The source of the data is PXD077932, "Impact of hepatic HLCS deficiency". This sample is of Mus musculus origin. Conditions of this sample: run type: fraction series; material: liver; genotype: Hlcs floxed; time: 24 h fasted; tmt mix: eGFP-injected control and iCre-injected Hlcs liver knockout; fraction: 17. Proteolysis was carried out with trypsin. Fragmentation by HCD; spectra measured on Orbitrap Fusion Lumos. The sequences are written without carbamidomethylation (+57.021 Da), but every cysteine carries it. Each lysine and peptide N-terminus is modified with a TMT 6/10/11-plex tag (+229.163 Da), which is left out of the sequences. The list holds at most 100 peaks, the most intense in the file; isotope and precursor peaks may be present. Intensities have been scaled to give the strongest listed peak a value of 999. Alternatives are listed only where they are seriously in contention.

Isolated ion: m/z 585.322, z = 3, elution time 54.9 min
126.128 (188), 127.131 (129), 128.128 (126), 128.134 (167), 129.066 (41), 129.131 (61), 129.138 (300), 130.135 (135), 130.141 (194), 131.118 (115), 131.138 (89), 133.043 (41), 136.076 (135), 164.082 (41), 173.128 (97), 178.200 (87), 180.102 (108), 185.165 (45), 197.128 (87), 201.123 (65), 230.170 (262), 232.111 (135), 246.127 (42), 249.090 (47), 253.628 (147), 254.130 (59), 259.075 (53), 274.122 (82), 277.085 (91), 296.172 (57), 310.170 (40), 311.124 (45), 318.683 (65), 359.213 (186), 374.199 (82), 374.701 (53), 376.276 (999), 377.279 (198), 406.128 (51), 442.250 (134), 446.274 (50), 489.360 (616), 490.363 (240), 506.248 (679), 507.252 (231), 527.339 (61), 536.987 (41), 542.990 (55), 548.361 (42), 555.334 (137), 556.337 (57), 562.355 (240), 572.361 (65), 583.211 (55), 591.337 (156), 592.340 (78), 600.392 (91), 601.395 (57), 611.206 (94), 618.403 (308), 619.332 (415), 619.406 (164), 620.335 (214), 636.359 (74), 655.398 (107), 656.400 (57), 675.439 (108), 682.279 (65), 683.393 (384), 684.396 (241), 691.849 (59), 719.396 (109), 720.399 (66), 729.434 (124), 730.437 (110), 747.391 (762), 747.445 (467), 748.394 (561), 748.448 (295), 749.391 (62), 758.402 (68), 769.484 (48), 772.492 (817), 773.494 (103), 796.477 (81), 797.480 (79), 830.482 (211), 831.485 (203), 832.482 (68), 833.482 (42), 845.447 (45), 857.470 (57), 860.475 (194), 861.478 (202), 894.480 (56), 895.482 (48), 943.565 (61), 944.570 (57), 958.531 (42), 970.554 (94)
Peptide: EM[Oxidation]LQIM[Oxidation]EEIK (confidence 99%)
Modified residues: oxidation on M2 and oxidation on M6; Molecular formula: C70[13C]8H134N14[15N]2O24S2; Calculated mass: 1752.9407 Da; Residues whose order the peaks leave open: none
Annotated peaks:
reporter ion 126.128
reporter ion 127.131
reporter ion 128.128
reporter ion 128.134
reporter ion 129.131
reporter ion 129.138
reporter ion 130.135
reporter ion 130.141
reporter ion 131.138
intact tag 230.170
internal M[Oxidation]E-CO 249.090
internal M[Oxidation]E-H2O 259.075
internal M[Oxidation]E 277.085
b1 359.213
y1 376.276
y1 M+1 377.279
internal M[Oxidation]EE 406.128
b2-CH4SO 442.250
y2 489.360
y2 M+1 490.363
b2 506.248
b2 M+1 507.252
b3-CH4SO 555.334
b3-CH4SO M+1 556.337
a3 591.337
a3 M+1 592.340
y3-H2O 600.392
y3-H2O M+1 601.395
y3 618.403
b3 619.332
y3 M+1 619.406
b3 M+1 620.335
b4-CH4SO 683.393
b4-CH4SO M+1 684.396
a4 719.396
a4 M+1 720.399
y4-H2O 729.434
y4-H2O M+1 730.437
b4 747.391
y4 747.445
b4 M+1 748.394
y4 M+1 748.448
b4 M+2 749.391
b5-CH4SO 796.477
b5-CH4SO M+1 797.480
y5-CH4SO 830.482
y5-CH4SO M+1 831.485
a5 832.482
a5 M+1 833.482
b5 860.475
b5 M+1 861.478
y5 894.480
y5 M+1 895.482
y6-CH4SO 943.565
y6-CH4SO M+1 944.570